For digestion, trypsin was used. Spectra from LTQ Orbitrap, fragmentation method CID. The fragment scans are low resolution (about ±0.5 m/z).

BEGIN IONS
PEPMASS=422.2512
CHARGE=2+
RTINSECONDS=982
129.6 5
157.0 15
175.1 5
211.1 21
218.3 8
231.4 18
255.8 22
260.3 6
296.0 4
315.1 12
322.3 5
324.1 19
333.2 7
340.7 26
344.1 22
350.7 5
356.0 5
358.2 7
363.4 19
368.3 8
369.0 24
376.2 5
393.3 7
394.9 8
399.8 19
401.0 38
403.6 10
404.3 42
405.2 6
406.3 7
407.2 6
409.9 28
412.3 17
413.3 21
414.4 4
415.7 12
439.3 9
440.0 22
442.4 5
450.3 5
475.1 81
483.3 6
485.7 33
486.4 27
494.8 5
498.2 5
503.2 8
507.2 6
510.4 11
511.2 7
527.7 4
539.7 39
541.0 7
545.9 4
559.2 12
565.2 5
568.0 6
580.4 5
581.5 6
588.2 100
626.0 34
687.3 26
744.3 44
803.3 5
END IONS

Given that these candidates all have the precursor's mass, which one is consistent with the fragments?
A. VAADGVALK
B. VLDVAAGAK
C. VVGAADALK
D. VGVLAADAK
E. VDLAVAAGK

D - VGVLAADAK. Counting the matched b and y ions gives 3 for A, 4 for B, 4 for C, 14 for D and 3 for E.

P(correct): 99%
What each peak is:
- y3, 333.2
- y4, 404.3
- y5, 475.1
- y6, 588.2
- y7, 687.3
- y7++, 344.1
- y8, 744.3
- b2, 157.0
- b4, 369.0
- b5, 440.0
- b7, 626.0
- y3-H2O, 315.1
- precursor-H2O++, 413.3
- y4 M+1, 405.2